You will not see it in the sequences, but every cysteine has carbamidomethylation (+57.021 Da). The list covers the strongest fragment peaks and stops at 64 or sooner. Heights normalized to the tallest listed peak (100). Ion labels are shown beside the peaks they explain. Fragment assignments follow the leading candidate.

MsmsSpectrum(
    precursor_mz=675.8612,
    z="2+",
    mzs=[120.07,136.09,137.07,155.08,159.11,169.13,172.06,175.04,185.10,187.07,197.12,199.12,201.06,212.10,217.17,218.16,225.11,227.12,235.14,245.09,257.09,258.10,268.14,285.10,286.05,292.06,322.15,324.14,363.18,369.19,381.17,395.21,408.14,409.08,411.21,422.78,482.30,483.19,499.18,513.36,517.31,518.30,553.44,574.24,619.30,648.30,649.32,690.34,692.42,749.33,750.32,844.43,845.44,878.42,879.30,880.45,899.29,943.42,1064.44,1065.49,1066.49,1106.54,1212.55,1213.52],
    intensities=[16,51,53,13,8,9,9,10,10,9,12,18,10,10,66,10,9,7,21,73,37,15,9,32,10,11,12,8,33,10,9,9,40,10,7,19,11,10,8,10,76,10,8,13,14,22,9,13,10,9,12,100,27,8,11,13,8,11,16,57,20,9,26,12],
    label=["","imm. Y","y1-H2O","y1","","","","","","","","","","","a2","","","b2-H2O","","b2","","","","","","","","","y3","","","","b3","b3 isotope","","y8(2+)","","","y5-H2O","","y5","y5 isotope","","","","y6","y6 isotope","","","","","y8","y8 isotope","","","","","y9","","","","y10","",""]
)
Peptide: MLYVPVMPGHAK(+8)
Confidence: 0.99
PTMs: a heavy SILAC label on K12 | Calculated monoisotopic mass: 1349.7079 Da | Precursor mass error: -0.1 ppm | Protein match: Ubiquitin-like modifier-activating enzyme 6 (UBA6, A0AVT1) | Residues: 992-1003 | Species: Homo sapiens | Neutral mass: 1349.708 Da | Stretches of unproven order: M1-L2, P5-V6, P8-G9, H10-A11

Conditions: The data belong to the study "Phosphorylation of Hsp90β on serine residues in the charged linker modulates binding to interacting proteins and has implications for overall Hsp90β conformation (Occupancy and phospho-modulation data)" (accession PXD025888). This sample is of Homo sapiens origin. Analysis was carried out on Orbitrap Fusion. Fragment m/z values are accurate only to about 0.5.